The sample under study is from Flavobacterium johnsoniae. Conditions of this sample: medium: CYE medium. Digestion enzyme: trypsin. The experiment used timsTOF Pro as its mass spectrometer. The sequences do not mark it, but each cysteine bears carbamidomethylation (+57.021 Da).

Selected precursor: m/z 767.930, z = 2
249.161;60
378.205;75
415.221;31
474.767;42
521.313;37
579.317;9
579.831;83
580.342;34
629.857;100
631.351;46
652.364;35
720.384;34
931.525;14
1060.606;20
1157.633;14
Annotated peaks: 629.857 y_11²⁺; 378.205 b_3; 249.161 a_2; 720.384 y_6; 1060.606 y_9
Hits: {"YLTPLNIETNKTK": "90%"}
Matched intensity: 46%
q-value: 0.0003
Organism: Flavobacterium johnsoniae
Observed mass: 1533.845 Da
Residues the ladder does not order: Y1-L2, L5-I7, E8-K13